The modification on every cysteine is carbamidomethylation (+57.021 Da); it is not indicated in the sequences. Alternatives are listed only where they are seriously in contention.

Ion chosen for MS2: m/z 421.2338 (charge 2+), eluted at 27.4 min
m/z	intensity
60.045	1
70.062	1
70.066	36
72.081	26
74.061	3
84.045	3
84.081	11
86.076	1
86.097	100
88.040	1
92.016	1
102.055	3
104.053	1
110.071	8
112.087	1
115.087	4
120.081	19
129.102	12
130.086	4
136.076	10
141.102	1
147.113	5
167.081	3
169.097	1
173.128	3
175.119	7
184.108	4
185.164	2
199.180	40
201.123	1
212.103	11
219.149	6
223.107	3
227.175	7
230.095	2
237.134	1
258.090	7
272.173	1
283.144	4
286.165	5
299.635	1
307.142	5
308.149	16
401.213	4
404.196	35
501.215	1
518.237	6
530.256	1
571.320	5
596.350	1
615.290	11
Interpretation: LIPNPCK
Confidence: 99%
PTMs: only the fixed ones | Molecular formula: C37H64N10O10S | Cleavages seen: 5 of 6 | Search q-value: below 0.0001 | Measured neutral mass: 840.453 Da
Matched peaks:
m/z 70.066: immonium P
m/z 84.081: immonium K-NH3
m/z 86.097: immonium L/I
m/z 129.102: y1-H2O
m/z 130.086: y1-NH3
m/z 147.113: y1
m/z 184.108: internal PN-CO
m/z 199.180: a2
m/z 212.103: internal PN
m/z 227.175: b2
m/z 230.095: internal PC-CO
m/z 258.090: internal PC
m/z 299.635: y5-NH3^2+
m/z 307.142: y2
m/z 308.149: y5^2+
m/z 404.196: y3
m/z 501.215: y4-NH3
m/z 518.237: y4
m/z 615.290: y5

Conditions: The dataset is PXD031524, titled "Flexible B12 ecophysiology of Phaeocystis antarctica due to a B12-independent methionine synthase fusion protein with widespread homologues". The sample originates from Phaeocystis antarctica. The sample was digested using trypsin. Spectra from Q Exactive.